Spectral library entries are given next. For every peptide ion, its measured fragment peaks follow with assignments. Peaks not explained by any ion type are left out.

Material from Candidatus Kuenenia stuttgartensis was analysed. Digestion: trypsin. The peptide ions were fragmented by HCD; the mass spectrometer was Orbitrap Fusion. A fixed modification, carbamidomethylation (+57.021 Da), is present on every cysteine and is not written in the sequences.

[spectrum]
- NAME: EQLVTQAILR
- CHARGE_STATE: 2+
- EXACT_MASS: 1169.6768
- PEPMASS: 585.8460
m/z,intensité,attribution
175.120,8,y_1
185.166,6,internal-LV-CO
201.125,2,internal-VT
213.161,2,internal-LV
230.115,3,a_2
240.099,31,b_2-H2O
241.083,5,b_2-NH3
242.151,2,internal-QL
258.110,23,b_2
271.178,2,y_2-NH3
288.205,7,y_2
301.152,3,internal-TQA
351.221,2,y_6++
353.184,32,b_3-H2O
371.195,9,b_3
401.289,6,y_3
414.237,2,internal-TQAI
452.253,4,b_4-H2O
472.327,13,y_4
512.322,2,y_9-H2O++
553.301,3,b_5-H2O
583.359,2,y_5-NH3
600.386,19,y_5
683.423,1,y_6-H2O
684.406,2,y_6-NH3
701.434,100,y_6
752.400,2,b_7-H2O
782.493,1,y_7-H2O
800.504,55,y_7
913.588,54,y_8
1024.621,2,y_9-NH3
Probability correct: 99%

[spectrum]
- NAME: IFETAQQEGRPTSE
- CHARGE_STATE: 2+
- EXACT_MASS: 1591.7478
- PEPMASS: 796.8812
m/z,intensité,attribution
120.082,30,imm(F)
171.114,4,internal-PT-CO
173.093,4,internal-TA
199.109,9,internal-PT
200.104,6,internal-AQ
213.088,7,internal-ET-H2O
231.099,6,internal-ET
233.166,100,a_2
235.094,12,y_2
249.125,6,internal-FE-CO
261.161,67,b_2
277.120,22,internal-FE
301.152,7,internal-TAQ
336.142,5,y_3
360.157,14,internal-FET-H2O
378.168,14,internal-FET
390.204,23,b_3
433.195,43,y_4
449.205,8,internal-FETA
473.242,9,b_4-H2O
491.252,10,b_4
507.238,8,y_9-H2O++
534.295,5,a_5
544.280,7,b_5-H2O
562.290,9,b_5
589.297,12,y_5
593.281,4,y_11-H2O++
646.319,77,y_6
690.349,6,b_6
731.338,7,y_13-H2O++
757.352,7,y_7-H2O
775.362,67,y_7
787.878,4,precursor-H2O++
885.411,9,y_8-H2O
886.394,20,y_8-NH3
903.421,78,y_8
1013.470,16,y_9-H2O
1014.454,25,y_9-NH3
1031.481,87,y_9
1085.493,5,y_10-NH3
1102.518,82,y_10
1132.580,5,a_10
1160.575,50,b_10
1185.555,6,y_11-H2O
1186.541,9,y_11-NH3
1203.566,90,y_11
1314.597,14,y_12-H2O
1332.609,79,y_12
1479.679,12,y_13
Probability correct: 99%

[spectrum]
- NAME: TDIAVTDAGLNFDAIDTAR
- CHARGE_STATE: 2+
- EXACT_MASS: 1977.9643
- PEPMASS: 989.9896
m/z,intensité,attribution
330.168,49,b_3
347.206,26,y_3
387.189,19,internal-AVTD
401.205,61,b_4
462.234,22,y_4
500.275,25,b_5
646.355,27,y_6
761.384,18,y_7
908.453,19,y_8
1022.496,49,y_9
1135.577,24,y_10
1192.602,82,y_11
1263.638,53,y_12
1378.667,44,y_13
1479.714,100,y_14
1578.778,21,y_15
Probability correct: 99%